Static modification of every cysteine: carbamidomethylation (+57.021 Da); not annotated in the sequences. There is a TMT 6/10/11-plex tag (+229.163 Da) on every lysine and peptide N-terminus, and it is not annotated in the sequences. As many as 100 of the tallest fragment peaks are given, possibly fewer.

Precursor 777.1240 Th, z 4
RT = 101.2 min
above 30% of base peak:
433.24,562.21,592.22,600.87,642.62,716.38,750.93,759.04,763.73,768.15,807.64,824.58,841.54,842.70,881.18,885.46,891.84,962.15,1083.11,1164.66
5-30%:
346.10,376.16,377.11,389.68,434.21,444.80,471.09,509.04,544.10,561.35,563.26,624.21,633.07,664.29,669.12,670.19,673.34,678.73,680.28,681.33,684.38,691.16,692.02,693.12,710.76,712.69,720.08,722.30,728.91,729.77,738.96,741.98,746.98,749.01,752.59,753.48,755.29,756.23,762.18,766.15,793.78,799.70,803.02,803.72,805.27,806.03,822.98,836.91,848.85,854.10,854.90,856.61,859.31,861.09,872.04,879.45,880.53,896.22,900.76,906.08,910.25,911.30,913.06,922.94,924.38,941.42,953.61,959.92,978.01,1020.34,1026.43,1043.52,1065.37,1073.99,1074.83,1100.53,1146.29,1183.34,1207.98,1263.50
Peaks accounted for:
y1 +K: 376.16
y2 +G: 433.24
y3 +E: 562.21
y4 +E: 691.16
y6 +YS: 941.42
y11^2+: 803.72
y12^2+ +D: 861.09
y13^2+ +T: 911.30
y14^2+ +T: 962.15
y15^2+ +Y: 1043.52
y16^2+ +N: 1100.53
b4: 720.08
b7 +SVN: 1020.34
b8 +Y: 1183.34
b11^2+ +TTD: 750.93
b12^2+ +F: 824.58
b13^2+ +I: 881.18
b15^2+ +YQ: 1026.43
b16^2+ +L: 1083.11
b17^2+ +Y: 1164.66
b18^2+ +S: 1207.98
y6-NH3: 924.38
b11-H2O^2+: 741.98
b13-H2O^2+: 872.04
b16-H2O^2+: 1073.99
b19-H2O^2+: 1263.50
y4-H2O or y9^2+: 673.34
y1 13C: 377.11
y2 13C: 434.21
y3 13C: 563.26
y4 13C: 692.02
Putative peptide: NESCSVNYTTDFIYQLYSEEGK (confident)
PTMs: only the fixed ones
Molecular formula: C131[13C]8H207N29[15N]2O47S
Calculated mass: 3104.4690 Da
Precursor error: -0.7 ppm
Intensity explained: 40%
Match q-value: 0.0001
Protein: ATP-dependent 6-phosphofructokinase, platelet type (Pfkp, Q9WUA3)
Position in protein: 637-658
Organism: Mus musculus
Neutral mass: 3104.467 Da

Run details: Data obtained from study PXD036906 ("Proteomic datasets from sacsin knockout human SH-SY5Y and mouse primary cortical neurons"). The analysed material came from Mus musculus. Digested with trypsin. The method of fragmentation was CID. MS2 resolution: low (0.5 m/z tolerance).